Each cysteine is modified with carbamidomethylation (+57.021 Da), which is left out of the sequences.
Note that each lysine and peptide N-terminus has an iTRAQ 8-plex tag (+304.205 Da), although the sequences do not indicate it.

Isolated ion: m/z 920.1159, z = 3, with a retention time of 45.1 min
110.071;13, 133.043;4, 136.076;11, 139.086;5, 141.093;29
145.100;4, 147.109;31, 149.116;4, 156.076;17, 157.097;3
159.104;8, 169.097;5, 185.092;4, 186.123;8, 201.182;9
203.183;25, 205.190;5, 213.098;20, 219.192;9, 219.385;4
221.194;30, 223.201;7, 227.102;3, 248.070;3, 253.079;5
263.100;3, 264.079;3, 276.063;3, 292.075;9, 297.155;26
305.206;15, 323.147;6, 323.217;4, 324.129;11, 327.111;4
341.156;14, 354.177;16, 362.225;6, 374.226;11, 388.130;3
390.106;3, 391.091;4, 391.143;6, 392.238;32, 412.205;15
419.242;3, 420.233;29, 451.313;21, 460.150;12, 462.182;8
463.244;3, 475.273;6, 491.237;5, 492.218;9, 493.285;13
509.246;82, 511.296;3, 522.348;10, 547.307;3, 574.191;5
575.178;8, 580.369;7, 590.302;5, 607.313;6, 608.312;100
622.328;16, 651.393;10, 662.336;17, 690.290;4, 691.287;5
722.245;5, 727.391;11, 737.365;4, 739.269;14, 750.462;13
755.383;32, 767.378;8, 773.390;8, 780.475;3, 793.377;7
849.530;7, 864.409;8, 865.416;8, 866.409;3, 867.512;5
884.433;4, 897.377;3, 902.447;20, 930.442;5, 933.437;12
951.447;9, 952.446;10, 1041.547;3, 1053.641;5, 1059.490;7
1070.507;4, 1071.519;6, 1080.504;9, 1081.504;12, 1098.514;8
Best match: DPSYYECSANDVGFVVEAK
Certainty: 90%
Not ruled out: none in contention
Elemental formula: C108[13C]14H184N28[15N]2O40S
Calculated mass: 2757.3417 Da
From protein: Peritrophin-44-like protein (C7M84_000706, A0A423TVS6)
Location: 237-255
Cleavage: one end was not made by the enzyme
Residues the ladder does not order: P2-Y4, C7-F14
Annotation: 451.313 [y1], 522.348 [y2], 651.393 [y3], 750.462 [y4], 849.530 [y5], 420.233 [b1], 767.378 [b4], 930.442 [b5], 1059.490 [b6], 392.238 [a1], 902.447 [a5], 133.043 [imm. C(cam)], 136.076 [imm. Y]

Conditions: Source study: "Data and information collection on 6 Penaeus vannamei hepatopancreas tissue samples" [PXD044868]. This sample is of Penaeus vannamei origin. Sample conditions: material: hepatopancreas; treatment: white spot syndrome virus infection; time: 12 h post infection. Proteins were subjected to digestion with trypsin. The mass spectrometer used for acquisition was Q Exactive HF.